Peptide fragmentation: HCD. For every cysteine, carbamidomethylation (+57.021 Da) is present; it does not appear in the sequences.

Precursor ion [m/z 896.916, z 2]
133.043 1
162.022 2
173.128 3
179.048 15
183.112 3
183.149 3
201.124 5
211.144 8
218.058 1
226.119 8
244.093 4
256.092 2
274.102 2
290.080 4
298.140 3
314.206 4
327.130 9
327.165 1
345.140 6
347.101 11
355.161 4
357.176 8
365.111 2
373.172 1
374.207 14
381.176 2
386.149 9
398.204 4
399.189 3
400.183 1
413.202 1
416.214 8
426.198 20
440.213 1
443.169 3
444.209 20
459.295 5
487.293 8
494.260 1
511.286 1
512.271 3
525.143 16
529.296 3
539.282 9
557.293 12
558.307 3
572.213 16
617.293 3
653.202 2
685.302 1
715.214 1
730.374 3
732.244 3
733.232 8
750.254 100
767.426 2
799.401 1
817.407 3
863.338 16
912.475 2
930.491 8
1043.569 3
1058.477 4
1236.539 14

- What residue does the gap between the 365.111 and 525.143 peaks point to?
  Peak-to-peak difference 160.032; matches cysteine (C) with carbamidomethylation, residue mass 160.031.

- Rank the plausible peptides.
  AGDTVIPLYIPQCGEC
How sure: firm

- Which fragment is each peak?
  y6 750.254
b5 444.209
b5-18 426.198
y7 863.338
internal-PQCGE 572.213
y4 525.143
y1 179.048
internal-PLY 374.207
y10 1236.539
b6 557.293
y3-18 347.101
internal-PQC 386.149
b6-18 539.282
b4-18 327.130
b9 930.491
internal-IPLY 487.293
a5 416.214
internal-IP 211.144
internal-PQ 226.119
y6-17 733.232
b4 345.140
internal-TV 201.124
y2-18 290.080
internal-TVI 314.206
b3 244.093
b10 1043.569
y6-18 732.244
internal-PQCG 443.169
internal-TV-28 173.128
a6 529.296
internal-TV-18 183.112
internal-IP-28 183.149
internal-GDT-18 256.092
y3 365.111
b9-18 912.475
internal-GDT 274.102
y5 653.202
b8 767.426
imm(C(cam)) 133.043
internal-GDTV 373.172
internal-CG 218.058

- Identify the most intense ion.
  m/z 750.254 is identified as y6, representing the last 6 residues (PQCGEC), charge 1+.

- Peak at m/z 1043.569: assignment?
  m/z 1043.569, ion b10, the first 10 residues (AGDTVIPLYI), charge 1+.